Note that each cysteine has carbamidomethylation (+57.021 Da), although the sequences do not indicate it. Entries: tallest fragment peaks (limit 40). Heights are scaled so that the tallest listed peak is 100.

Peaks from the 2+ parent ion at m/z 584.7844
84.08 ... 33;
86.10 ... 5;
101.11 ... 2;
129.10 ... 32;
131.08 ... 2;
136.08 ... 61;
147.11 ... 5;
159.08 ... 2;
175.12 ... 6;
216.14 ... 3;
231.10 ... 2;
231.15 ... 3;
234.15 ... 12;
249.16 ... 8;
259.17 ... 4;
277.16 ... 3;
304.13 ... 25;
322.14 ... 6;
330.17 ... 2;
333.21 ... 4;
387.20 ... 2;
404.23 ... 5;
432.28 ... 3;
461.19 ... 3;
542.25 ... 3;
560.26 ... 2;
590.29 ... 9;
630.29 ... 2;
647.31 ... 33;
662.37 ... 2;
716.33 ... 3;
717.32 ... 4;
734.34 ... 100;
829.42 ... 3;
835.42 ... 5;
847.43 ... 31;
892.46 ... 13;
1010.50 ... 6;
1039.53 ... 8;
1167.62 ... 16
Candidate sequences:
  GTYLSGGETQR (confident)
Molecular formula: C48H77N15O19
Error: +1.9 ppm
Share of listed intensity explained: 67%
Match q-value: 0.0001
Protein match: ABC transporter ATP-binding protein (FUT82_14270, A0A0B7GV16)
Location: 481-491
Measured neutral mass: 1167.554 Da
Annotated peaks:
86.10	immonium L/I
131.08	a2
136.08	immonium Y
159.08	b2
175.12	y1
231.10	internal ET
249.16	internal YL-CO
277.16	internal YL
304.13	b3-H2O
322.14	b3
387.20	y3-NH3
404.23	y3
590.29	y5
630.29	y6-NH3
647.31	y6
716.33	y7-H2O
717.32	y7-NH3
734.34	y7
829.42	y8-H2O
847.43	y8
1010.50	y9
Likely interfering peptide: KFTETEVVSK, charge 2, m/z 584.32; its peaks: y1 147.11, y2 234.15, y3 333.21, y4 432.28, y6 662.37, b7 835.42, y8 892.46, y9 1039.53

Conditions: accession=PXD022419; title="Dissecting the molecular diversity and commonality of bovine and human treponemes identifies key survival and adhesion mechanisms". Conditions of this sample: organism: Treponema phagedenis; material: cell pellet. The proteins were cleaved with trypsin. Source instrument: Q Exactive.